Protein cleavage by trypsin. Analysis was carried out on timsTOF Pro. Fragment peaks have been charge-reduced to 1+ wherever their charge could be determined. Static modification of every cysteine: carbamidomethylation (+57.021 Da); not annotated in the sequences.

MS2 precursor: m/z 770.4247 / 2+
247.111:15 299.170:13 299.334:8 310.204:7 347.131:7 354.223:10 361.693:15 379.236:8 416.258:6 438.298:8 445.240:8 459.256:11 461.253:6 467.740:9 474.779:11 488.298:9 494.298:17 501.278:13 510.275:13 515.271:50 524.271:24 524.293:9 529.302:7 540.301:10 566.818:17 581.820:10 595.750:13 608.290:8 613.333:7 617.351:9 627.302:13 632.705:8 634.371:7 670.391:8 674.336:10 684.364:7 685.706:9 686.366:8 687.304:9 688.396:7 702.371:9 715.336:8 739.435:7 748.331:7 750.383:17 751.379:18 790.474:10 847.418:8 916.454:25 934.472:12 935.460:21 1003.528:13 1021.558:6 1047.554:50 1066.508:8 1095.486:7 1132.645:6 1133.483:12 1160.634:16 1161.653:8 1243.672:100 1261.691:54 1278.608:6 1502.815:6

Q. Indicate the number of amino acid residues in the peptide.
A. 14 residues.

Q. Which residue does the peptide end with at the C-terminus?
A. Residue: phenylalanine (F).

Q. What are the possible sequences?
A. KSQTTGFPSLITIF
Estimated confidence: secure, 99%

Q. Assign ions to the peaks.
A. 1243.67 [b12-H2O]; 1261.69 [b12]; 515.27 [b10-H2O^2]; 1047.55 [b10]; 916.45 [b9-H2O]; 524.27 [b10^2]; 750.38 [b7]; 1160.63 [b11]; 934.47 [b9]; 790.47 [y7]; 467.74 [b9^2]; 847.42 [b8]; 445.24 [b4]; 1132.65 [a11]